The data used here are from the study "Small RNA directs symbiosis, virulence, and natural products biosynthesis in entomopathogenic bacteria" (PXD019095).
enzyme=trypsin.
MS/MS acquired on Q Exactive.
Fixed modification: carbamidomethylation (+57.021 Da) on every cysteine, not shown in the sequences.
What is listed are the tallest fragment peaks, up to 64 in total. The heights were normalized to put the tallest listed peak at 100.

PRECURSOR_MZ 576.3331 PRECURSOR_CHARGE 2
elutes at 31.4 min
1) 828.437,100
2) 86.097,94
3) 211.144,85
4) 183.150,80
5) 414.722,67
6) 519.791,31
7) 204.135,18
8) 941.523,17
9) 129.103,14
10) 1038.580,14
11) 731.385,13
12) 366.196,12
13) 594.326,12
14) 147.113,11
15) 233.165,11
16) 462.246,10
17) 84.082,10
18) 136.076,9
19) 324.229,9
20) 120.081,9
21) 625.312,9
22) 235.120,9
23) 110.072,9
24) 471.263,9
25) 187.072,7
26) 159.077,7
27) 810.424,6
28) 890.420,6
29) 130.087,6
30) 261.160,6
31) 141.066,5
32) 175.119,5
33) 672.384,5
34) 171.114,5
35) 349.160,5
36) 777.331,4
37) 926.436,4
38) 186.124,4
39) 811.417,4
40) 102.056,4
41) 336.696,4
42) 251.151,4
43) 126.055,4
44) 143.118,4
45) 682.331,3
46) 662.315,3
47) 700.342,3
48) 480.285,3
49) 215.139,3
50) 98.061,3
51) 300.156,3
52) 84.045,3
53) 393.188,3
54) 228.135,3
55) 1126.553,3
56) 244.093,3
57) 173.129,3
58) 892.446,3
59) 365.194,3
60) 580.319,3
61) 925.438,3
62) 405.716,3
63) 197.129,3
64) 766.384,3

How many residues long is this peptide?
It has 10 residues.

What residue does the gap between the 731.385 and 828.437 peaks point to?
The gap amounts to 97.052; the matching residue is proline (P) at residue mass 97.053.

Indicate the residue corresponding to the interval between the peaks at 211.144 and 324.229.
The residue matching the gap of 113.085 is leucine or isoleucine (L/I), residue mass 113.084.

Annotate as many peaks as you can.
147.113 (y(1) +K), 204.135 (y(2) +G), 480.285 (y(4) +LY), 594.326 (y(5) +N), 731.385 (y(6) +H), 366.196 (y(6)^2), 828.437 (y(7) +P), 414.722 (y(7)^2), 941.523 (y(8) +L), 471.263 (y(8)^2), 1038.580 (y(9) +P), 519.791 (y(9)^2), 211.144 (b(2) +IP), 324.229 (b(3) +L), 672.384 (b(6) +PHN), 336.696 (b(6)^2), 129.103 (y(1)-H2O), 130.087 (y(1)-NH3), 186.124 (y(2)-H2O), 811.417 (y(7)-NH3), 183.150 (a(2)), 228.135 (internal NL), 235.120 (internal PH), 349.160 (internal PHN), 365.194 (internal HNL), 462.246 (internal LPHN), 625.312 (internal PHNLY), 682.331 (internal PHNLYG), 84.082 (imm. K-NH3), 86.097 (imm. L/I), 110.072 (imm. H), 136.076 (imm. Y)

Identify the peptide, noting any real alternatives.
IPLPHNLYGK (high, 99%)

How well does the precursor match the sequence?
Theoretical m/z = 576.3322, thus error = +1.5 ppm.

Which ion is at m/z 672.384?
For m/z 672.384, the assignment is b(6): the first 6 residues (IPLPHN), charge 1+.